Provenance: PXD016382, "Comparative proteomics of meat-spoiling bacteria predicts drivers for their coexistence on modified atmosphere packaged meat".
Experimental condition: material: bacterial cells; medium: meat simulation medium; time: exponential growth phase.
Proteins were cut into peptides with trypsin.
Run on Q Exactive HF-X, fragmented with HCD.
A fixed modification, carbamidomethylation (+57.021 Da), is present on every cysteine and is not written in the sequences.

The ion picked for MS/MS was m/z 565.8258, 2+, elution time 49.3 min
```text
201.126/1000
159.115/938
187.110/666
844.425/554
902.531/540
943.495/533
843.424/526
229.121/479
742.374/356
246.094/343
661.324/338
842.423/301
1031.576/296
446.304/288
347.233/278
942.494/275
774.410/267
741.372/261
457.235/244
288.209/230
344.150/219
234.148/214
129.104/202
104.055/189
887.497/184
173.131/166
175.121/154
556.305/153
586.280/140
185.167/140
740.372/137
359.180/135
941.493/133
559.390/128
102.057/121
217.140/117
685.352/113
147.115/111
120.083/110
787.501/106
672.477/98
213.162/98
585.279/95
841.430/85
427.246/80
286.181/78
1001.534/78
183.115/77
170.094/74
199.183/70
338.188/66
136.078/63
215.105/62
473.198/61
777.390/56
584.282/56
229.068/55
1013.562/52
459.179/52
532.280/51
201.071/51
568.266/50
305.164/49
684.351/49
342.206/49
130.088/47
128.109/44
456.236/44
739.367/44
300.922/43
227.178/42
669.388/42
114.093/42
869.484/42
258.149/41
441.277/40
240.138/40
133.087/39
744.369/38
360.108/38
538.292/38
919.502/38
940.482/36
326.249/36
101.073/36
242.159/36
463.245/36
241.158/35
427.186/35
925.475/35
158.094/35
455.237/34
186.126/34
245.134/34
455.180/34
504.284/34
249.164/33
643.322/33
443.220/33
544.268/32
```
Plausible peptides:
* VEDDLIVLSK (prob. 99%)
Mods: none; Formula: C50H87N11O18; Calculated monoisotopic mass: 1129.6231 Da; Precursor error: +12.4 ppm; Explained intensity: 33%; Protein match: 30S ribosomal protein S1 (rpfA, A0A1D2LUN4); Residues: 74-83; Taxon: Brochothrix thermosphacta; Neutral mass: 1129.637 Da; Residues whose order the peaks leave open: none
Fragment assignments:
Imm-E 102.057
y1-H2O 129.104
y1-NH3 130.088
y1 147.115
a2 201.126
b2 229.121
y2 234.148
LIV internal 326.249
DLI internal 342.206
b3 344.150
y3 347.233
EDD internal 360.108
DLIV internal 441.277
y4 446.304
DDLI internal 457.235
b4 459.179
EDDL internal 473.198
y5 559.390
y6 672.477
b6 685.352
y7 787.501
y8 902.531
y9-H2O 1013.562
y9 1031.576
Probable second peptide in the scan: MNLIEEDLR [z=2] - y1 175.121, b2 246.094, y2 288.209, b3 359.180, y4 532.280, y5 661.324, y6 774.410, y7 887.497, y8 1001.534